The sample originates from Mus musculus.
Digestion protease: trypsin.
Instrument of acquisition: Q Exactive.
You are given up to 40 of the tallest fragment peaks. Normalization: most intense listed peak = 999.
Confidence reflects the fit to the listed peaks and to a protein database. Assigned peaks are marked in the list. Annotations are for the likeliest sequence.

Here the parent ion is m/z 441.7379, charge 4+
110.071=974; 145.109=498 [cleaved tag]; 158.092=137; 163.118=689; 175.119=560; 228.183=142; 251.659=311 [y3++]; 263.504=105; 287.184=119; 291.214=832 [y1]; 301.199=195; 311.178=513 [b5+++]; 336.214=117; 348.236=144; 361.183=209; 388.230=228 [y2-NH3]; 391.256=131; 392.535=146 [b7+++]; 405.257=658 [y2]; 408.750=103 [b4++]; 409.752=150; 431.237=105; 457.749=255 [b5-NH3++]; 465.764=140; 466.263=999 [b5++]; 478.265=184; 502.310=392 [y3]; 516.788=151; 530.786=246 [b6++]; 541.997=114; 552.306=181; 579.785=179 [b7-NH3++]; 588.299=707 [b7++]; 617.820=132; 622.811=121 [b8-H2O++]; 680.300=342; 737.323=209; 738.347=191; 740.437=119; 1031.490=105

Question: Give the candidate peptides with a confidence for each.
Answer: [+144.1021]-K[+144.1021]RNEDEDSPNK[+144.1021]
Probability correct: 99%
Could also be: -

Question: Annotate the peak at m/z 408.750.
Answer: m/z 408.750: b4++, the first 4 residues (KRNE), charge 2+.

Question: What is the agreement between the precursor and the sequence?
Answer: Taking 441.7367 as the calculated m/z, the error equals +2.8 ppm.

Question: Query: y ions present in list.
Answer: y1, y2 and y3.